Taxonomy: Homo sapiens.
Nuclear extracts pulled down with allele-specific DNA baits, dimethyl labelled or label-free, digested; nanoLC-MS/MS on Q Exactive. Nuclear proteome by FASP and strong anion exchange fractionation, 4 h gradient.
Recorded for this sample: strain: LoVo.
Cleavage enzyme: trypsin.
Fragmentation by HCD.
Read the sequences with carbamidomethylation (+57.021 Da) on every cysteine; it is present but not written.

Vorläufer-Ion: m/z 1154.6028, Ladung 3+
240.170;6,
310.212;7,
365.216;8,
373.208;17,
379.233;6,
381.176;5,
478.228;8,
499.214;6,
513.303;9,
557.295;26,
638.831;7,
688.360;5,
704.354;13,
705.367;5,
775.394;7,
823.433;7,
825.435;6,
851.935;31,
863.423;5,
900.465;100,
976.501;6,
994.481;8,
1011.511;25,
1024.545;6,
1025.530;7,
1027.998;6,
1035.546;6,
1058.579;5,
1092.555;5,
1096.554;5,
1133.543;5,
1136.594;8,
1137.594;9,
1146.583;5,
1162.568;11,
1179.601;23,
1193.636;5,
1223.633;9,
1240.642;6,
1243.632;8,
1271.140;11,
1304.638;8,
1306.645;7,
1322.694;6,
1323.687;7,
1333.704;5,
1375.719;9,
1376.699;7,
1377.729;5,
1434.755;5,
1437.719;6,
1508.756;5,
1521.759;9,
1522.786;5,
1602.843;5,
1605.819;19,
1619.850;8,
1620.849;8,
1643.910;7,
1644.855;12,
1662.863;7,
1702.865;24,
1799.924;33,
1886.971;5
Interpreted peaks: {"y3 +PEK": 373.208, "y5 +PS": 557.295, "y6 +F": 704.354, "y7 +A": 775.394, "y9 +FL": 1035.546, "y10 +T": 1136.594, "y11 +S": 1223.633, "y12 +V": 1322.694, "y13 +D": 1437.719, "y14 +A": 1508.756, "y15 +P": 1605.819, "y16 +P": 1702.865, "y16^2": 851.935, "y17 +P": 1799.924, "y17^2": 900.465, "y18 +S": 1886.971, "b4": 513.303, "b7 +PNT": 825.435, "b9 +GE": 1011.511, "b11 +PA": 1179.601, "b12^2 +P": 638.831, "b13 +V": 1375.719, "b13^2": 688.360, "b16 +LSS": 1662.863, "b9-NH3": 994.481, "b11-NH3": 1162.568, "b16-H2O": 1644.855, "b16-NH3^2": 823.433, "internal PVL": 310.212, "internal PAPV": 365.216, "internal PPAD": 381.176, "internal PPPAD": 478.228, "internal PNTGE": 499.214, "y10+i": 1137.594, "y12+i": 1323.687}
Interpretation: (+43.01)-KILDPNTGEPAPVLSSPPPADVSTFLAFPSPEK [99%]
PTMs: carbamylation on the N-terminus
Chemical formula: C158H245N37O50
Precursor mass error: +2.9 ppm
Intensity explained: 73%
Backbone bonds with an ion: 20 of 32
From protein: Ran GTPase-activating protein 1 (RANGAP1, P46060)
Position in protein: 413-445
Measured neutral mass: 3460.787 Da
Order taken from the database: K1-D4, P5-T7, G8-E9, P10-A11, L14-S15, F25-L26, P29-S30, P31-K33